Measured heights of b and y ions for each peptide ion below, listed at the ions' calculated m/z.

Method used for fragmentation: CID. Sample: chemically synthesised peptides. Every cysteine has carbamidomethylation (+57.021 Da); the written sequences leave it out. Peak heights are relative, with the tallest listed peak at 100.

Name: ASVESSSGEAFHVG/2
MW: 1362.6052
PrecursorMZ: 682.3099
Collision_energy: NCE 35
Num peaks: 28
258.145 4 b3
312.167 39 y3
387.187 18 b4
402.188 2 y8^2
445.704 1 y9^2
459.235 28 y4
474.219 10 b5
489.220 4 y10^2
530.272 68 y5
553.741 22 y11^2
561.251 18 b6
595.260 44 b12^2
603.275 62 y12^2
644.794 100 b13^2
646.791 26 y13^2
648.284 24 b7
659.315 25 y6
705.305 8 b8
716.336 65 y7
803.368 62 y8
834.348 30 b9
890.400 57 y9
905.385 24 b10
977.432 68 y10
1052.453 33 b11
1106.475 34 y11
1189.512 11 b12
1205.543 2 y12

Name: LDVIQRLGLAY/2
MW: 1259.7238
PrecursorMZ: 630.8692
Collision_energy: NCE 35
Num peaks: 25
182.081 3 y1
229.118 3 b2
253.118 23 y2
328.187 17 b3
366.202 4 y3
419.761 3 b7^2
423.224 9 y4
441.271 11 b4
448.272 7 b8^2
467.279 2 y8^2
504.814 21 b9^2
516.814 11 y9^2
536.308 13 y5
540.332 100 b10^2
569.329 9 b5
692.409 31 y6
725.430 22 b6
820.468 46 y7
838.515 41 b7
895.536 23 b8
933.552 25 y8
1008.620 56 b9
1032.620 9 y9
1079.657 12 b10
1147.647 1 y10

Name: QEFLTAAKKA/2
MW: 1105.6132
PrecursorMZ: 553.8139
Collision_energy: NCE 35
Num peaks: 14
218.150 11 y2
258.108 5 b2
417.282 21 y4
425.263 5 y8^2
488.319 100 y5
489.785 16 y9^2
509.290 21 b9^2
518.261 16 b4
589.367 21 y6
619.309 11 b5
690.346 11 b6
702.451 11 y7
761.383 11 b7
849.519 21 y8